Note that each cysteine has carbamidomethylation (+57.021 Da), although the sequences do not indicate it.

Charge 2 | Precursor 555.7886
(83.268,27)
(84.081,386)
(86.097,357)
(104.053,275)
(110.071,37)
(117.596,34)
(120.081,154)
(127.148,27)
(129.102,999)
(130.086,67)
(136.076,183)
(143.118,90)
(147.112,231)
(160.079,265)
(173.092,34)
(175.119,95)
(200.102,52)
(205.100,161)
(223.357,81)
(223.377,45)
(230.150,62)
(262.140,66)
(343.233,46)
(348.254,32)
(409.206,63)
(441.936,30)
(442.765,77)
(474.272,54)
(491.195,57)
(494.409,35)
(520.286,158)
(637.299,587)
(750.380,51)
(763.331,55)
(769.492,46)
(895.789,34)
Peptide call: MTKLPMFDK
Chance of being right: 99%
Other candidates: none in contention
Modified residues: none | Formula: C50H83N11O13S2 | Calculated monoisotopic mass: 1109.5613 Da | Precursor error: +1.2 ppm | Cleavages seen: 5 of 8 | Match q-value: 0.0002 | Species: Nitrososphaera viennensis | Precursor neutral mass: 1109.563 Da
Annotated peaks: immonium K-NH3 = 84.081; immonium L/I = 86.097; immonium M = 104.053; immonium F = 120.081; y1-H2O = 129.102; y1-NH3 = 130.086; y1 = 147.112; a2 = 205.100; int TK = 230.150; y2 = 262.140; int TKL = 343.233; y3 = 409.206; b4 = 474.272; int PMFD = 491.195; y5 = 637.299; y6 = 750.380

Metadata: The sample was prepared from Nitrososphaera viennensis EN76. The digestion used trypsin. Instrument for these spectra: Q Exactive Plus. Note that fragments of known charge are reported as if singly charged.